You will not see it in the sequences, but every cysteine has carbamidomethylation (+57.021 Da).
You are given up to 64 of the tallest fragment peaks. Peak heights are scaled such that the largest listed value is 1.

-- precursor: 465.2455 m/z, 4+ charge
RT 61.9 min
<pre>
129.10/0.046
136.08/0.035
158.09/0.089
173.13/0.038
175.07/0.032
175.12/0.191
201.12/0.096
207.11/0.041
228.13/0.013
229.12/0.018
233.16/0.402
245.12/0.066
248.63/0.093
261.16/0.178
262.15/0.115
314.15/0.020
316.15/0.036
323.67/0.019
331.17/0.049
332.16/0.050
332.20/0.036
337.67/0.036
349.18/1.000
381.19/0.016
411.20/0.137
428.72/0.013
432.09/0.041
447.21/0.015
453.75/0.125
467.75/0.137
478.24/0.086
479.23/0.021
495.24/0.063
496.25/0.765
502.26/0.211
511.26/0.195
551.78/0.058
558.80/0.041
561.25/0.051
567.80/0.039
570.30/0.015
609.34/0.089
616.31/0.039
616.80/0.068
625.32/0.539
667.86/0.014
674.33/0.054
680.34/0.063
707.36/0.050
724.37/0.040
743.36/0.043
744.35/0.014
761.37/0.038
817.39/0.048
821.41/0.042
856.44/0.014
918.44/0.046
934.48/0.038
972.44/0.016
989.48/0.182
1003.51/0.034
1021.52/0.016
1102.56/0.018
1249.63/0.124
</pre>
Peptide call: FLATHHNLSLDIFSSR
Confidence: very high
Modified residues: none
Formula: C84H128N24O24
Monoisotopic mass: 1856.9533 Da
Precursor mass error: -0.2 ppm
Bonds covered: 13 of 15
Precursor neutral mass: 1856.953 Da
Stretches of unproven order: F1-L2, T4-H5
Ions assigned: 158.09 -> y1-NH3; 173.13 -> internal LS-CO; 175.07 -> internal SS; 175.12 -> y1; 201.12 -> internal LS; 228.13 -> internal NL; 229.12 -> internal LD; 233.16 -> a2; 245.12 -> y2-NH3; 248.63 -> y4++; 261.16 -> b2; 262.15 -> y2; 316.15 -> internal SLD; 331.17 -> y3-H2O; 332.16 -> y3-NH3; 332.20 -> b3; 349.18 -> y3; 411.20 -> b7++; 447.21 -> internal ATHH; 467.75 -> b8++; 478.24 -> y4-H2O; 496.25 -> y4; 502.26 -> b9-H2O++; 511.26 -> b9++; 558.80 -> b10-H2O++; 567.80 -> b10++; 570.30 -> b5; 609.34 -> y5; 616.31 -> b11-H2O++; 616.80 -> b11-NH3++; 625.32 -> b11++; 707.36 -> b6; 724.37 -> y6; 821.41 -> b7; 934.48 -> b8; 1003.51 -> b9-H2O; 1021.52 -> b9; 1249.63 -> b11

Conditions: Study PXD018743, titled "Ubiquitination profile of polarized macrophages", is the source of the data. The sample was prepared from Mus musculus. The sample: material: macrophages; treatment: interleukin-4; extract: K-ε-GG ubiquitin remnant peptide enrichment. Proteins were proteolysed with trypsin. Note that the data were acquired on Q Exactive with HCD fragmentation.